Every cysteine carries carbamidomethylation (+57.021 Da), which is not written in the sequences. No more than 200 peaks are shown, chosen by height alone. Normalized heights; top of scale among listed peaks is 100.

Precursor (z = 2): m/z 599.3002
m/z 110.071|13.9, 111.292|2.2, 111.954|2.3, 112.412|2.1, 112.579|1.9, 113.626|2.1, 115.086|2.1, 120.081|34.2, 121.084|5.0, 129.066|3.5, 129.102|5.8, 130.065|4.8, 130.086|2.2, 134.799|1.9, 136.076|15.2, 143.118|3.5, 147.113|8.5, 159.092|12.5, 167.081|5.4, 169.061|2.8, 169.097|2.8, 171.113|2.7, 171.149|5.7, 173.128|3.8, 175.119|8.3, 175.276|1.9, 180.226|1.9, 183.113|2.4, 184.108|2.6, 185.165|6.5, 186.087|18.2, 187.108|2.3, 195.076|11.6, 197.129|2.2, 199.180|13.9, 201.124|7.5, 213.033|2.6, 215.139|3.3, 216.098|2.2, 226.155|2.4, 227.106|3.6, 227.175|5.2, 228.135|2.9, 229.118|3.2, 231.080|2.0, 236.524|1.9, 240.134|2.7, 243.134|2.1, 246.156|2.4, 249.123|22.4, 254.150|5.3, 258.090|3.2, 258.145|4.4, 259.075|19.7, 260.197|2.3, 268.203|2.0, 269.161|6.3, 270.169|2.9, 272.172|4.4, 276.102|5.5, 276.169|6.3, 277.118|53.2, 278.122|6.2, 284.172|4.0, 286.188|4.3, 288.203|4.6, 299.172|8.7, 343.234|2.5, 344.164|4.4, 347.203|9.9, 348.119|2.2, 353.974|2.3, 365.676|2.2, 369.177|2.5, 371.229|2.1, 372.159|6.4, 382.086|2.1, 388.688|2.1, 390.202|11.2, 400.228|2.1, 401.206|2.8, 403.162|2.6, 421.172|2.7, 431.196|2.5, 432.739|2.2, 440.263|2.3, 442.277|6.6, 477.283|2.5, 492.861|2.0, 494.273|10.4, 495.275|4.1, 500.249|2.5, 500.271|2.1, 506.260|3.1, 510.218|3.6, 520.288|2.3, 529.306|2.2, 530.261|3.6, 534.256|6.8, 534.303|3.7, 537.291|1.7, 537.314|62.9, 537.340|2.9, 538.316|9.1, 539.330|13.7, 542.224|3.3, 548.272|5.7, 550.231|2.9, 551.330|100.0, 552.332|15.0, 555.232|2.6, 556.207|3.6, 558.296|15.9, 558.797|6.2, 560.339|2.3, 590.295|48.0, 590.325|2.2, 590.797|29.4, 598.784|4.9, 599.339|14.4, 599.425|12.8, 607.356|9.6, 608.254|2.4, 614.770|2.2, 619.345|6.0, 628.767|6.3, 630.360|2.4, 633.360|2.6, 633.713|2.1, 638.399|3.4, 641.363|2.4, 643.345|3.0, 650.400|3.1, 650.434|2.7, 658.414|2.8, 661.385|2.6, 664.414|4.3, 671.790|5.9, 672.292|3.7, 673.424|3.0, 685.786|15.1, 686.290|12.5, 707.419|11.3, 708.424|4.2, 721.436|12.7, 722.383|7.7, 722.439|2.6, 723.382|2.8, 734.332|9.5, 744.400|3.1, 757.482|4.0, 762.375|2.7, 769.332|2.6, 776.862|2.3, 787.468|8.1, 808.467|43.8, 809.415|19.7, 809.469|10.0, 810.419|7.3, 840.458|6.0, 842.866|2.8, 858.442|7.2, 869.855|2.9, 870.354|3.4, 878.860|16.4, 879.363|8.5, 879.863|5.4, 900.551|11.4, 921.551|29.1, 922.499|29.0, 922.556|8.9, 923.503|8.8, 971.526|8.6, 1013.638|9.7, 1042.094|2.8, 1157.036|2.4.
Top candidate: QM(+15.99)LSDLFTAR (high, 99%)
Molecular formula: C51H84N14O17S
Calculated mass: 1196.5860 Da
Mass error: -0.1 ppm
Intensity explained: 21%
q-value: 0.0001
From protein: Protein DOP1B (DOP1B, Q9Y3R5)
Position in protein: 694-703
Neutral mass: 1196.586 Da
Order taken from the database: Q1-M2
Annotated peaks:
mz,ion
120.081,F immonium
121.084,F immonium 13C
175.119,y1+
246.156,y2+
258.090,b2-H2O+
259.075,b2-NH3+
276.102,b2+
347.203,y3+
372.159,b3-NH3+
494.273,y4+
495.275,y4+ 13C
590.295,parent-H2O++
590.325,y5-NH3+
590.797,parent-H2O++ 13C
607.356,y5+
722.383,y6+
723.382,y6+ 13C
809.415,y7+
810.419,y7+ 13C
922.499,y8+
923.503,y8+ 13C
Apparently also in the isolation window: GQILNLTQALK, charge 2, m/z 599.86; its peaks: y1+ 147.113, b2+ 186.087, y2+ 260.197, b3+ 299.172, y5+ 560.339, y6+ 673.424, y7+ 787.468, y8+ 900.551, y9+ 1013.638

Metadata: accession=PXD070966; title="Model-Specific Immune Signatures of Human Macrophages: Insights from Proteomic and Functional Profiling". The sample was sourced from Homo sapiens. Sample conditions: material: PBMC-derived macrophages; treatment: untreated; time: 48 h; medium: RPMI-1640 with 5% human serum and M-CSF. Protein cleavage by trypsin. Instrument and fragmentation method: Orbitrap Exploris 480, HCD.